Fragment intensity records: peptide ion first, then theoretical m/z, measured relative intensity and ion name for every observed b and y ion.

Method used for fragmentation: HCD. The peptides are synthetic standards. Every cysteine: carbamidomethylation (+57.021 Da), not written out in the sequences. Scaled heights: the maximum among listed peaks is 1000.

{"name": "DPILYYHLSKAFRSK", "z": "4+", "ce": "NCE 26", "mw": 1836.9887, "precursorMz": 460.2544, "peaks": [[147.113,115,"y1"],[213.087,218,"b2"],[234.145,13,"y2"],[304.679,51,"y5 2+"],[326.171,115,"b3"],[358.545,64,"y9 3+"],[368.727,26,"y6 2+"],[390.246,26,"y3"],[412.243,64,"y7 2+"],[412.900,154,"y10 3+"],[439.255,77,"b4"],[467.254,577,"y11 3+"],[468.785,167,"y8 2+"],[504.949,1000,"y12 3+"],[537.314,282,"y4"],[542.644,513,"y13 3+"],[574.995,128,"y14 3+"],[602.318,26,"b5"],[608.352,77,"y5"],[618.846,436,"y10 2+"],[700.378,705,"y11 2+"],[736.446,26,"y6"],[756.920,321,"y12 2+"],[823.478,38,"y7"],[936.562,26,"y8"]]}

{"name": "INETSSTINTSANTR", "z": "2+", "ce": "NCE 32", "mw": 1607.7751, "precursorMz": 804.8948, "peaks": [[175.119,180,"y1"],[228.134,640,"b2"],[276.167,120,"y2"],[357.177,410,"b3"],[458.225,110,"b4"],[545.257,90,"b5"],[548.279,250,"y5"],[649.326,310,"y6"],[763.369,1000,"y7"],[876.453,650,"y8"],[977.501,460,"y9"],[1064.533,900,"y10"],[1151.565,960,"y11"],[1252.613,540,"y12"],[1381.655,360,"y13"],[1495.698,80,"y14"]]}

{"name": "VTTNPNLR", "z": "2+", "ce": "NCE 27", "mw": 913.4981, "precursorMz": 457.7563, "peaks": [[175.119,50,"y1"],[201.123,450,"b2"],[250.153,80,"y4 2+"],[288.203,20,"y2"],[307.174,50,"y5 2+"],[357.698,50,"y6 2+"],[402.246,30,"y3"],[408.222,50,"y7 2+"],[416.214,20,"b4"],[499.299,1000,"y4"],[613.342,360,"y5"],[714.389,960,"y6"],[815.437,290,"y7"]]}

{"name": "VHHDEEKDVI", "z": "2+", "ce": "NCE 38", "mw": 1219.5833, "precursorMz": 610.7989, "peaks": [[132.102,60,"y1"],[231.170,100,"y2"],[237.135,1000,"b2"],[374.194,170,"b3"],[438.204,60,"b7 2+"],[474.292,60,"y4"],[489.220,80,"b4"],[492.735,90,"y8 2+"],[495.717,460,"b8 2+"],[545.252,40,"b9 2+"],[561.265,70,"y9 2+"],[618.263,110,"b5"],[732.377,30,"y6"],[747.306,170,"b6"],[847.404,40,"y7"],[875.401,60,"b7"],[984.463,160,"y8"],[990.428,90,"b8"]]}

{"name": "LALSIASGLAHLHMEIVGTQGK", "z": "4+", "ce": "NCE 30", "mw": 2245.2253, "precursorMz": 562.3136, "peaks": [[147.113,40,"y1"],[185.128,690,"b2"],[204.134,100,"y2"],[298.213,30,"b3"],[332.193,40,"y3"],[385.245,80,"b4"],[433.241,30,"y4"],[490.262,250,"y5"],[550.282,40,"y10 2+"],[559.963,80,"y16 3+"],[583.642,170,"y17 3+"],[589.330,200,"y6"],[621.337,100,"y18 3+"],[650.347,180,"y19 3+"],[675.353,140,"y12 2+"],[688.042,90,"y20 3+"],[702.414,100,"y7"],[710.872,210,"y13 2+"],[767.414,100,"y14 2+"],[772.916,30,"b15 2+"],[795.925,300,"y15 2+"],[831.457,80,"y8"],[839.441,710,"y16 2+"],[874.959,1000,"y17 2+"],[931.501,160,"y18 2+"],[962.498,100,"y9"],[975.017,310,"y19 2+"],[1099.556,130,"y10"]]}

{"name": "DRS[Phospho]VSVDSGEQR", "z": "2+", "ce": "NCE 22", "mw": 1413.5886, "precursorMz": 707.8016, "peaks": [[175.119,60,"y1"],[272.135,100,"b2"],[303.178,280,"y2"],[439.134,120,"b3"],[489.242,70,"y4"],[538.202,80,"b4"],[576.274,890,"y5"],[625.234,60,"b5"],[650.288,1000,"y11 2+"],[691.301,220,"y6"],[724.303,140,"b6"],[790.369,120,"y7"],[839.329,760,"b7"],[877.401,390,"y8"],[976.469,140,"y9"],[1112.426,200,"b10"],[1143.468,70,"y10"],[1240.484,50,"b11"]]}

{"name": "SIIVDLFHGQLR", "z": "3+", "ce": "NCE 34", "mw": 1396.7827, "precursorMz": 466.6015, "peaks": [[175.119,280,"y1"],[201.123,550,"b2"],[288.203,70,"y2"],[305.675,410,"y5 2+"],[314.207,40,"b3"],[379.209,260,"y6 2+"],[413.276,60,"b4"],[416.262,50,"y3"],[435.751,210,"y7 2+"],[473.283,720,"y4"],[493.264,390,"y8 2+"],[542.799,470,"y9 2+"],[599.341,240,"y10 2+"],[610.342,1000,"y5"],[612.343,80,"b11 2+"],[757.410,640,"y6"],[870.494,230,"y7"],[985.521,610,"y8"],[1084.590,100,"y9"]]}

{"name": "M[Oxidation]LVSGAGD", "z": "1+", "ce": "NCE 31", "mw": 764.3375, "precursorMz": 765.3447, "peaks": [[191.066,70,"y2"],[261.127,720,"b2"],[262.103,60,"y3"],[360.195,1000,"b3"],[406.157,250,"y5"],[447.227,120,"b4"],[504.249,70,"b5"],[505.225,140,"y6"],[575.286,80,"b6"]]}

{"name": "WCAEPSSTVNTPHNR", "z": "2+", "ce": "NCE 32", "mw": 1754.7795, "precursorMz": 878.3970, "peaks": [[175.119,40,"y1"],[289.162,50,"y2"],[347.117,300,"b2"],[418.154,190,"b3"],[426.221,20,"y3"],[523.274,260,"y4"],[547.197,70,"b4"],[556.776,20,"y10 2+"],[605.302,90,"y11 2+"],[624.321,60,"y5"],[738.364,120,"y6"],[837.433,70,"y7"],[938.480,80,"y8"],[1025.512,60,"y9"],[1112.544,70,"y10"],[1209.597,1000,"y11"],[1338.640,100,"y12"],[1409.677,200,"y13"],[1569.707,10,"y14"]]}

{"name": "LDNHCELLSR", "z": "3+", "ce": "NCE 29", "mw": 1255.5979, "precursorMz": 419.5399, "peaks": [[175.119,510,"y1"],[229.118,140,"b2"],[262.151,470,"y2"],[375.235,800,"y3"],[385.150,40,"b6 2+"],[457.729,680,"y7 2+"],[488.319,450,"y4"],[498.234,90,"b8 2+"],[514.751,340,"y8 2+"],[572.264,800,"y9 2+"],[617.362,420,"y5"],[640.251,70,"b5"],[769.293,240,"b6"],[777.392,1000,"y6"],[882.377,70,"b7"],[914.451,130,"y7"]]}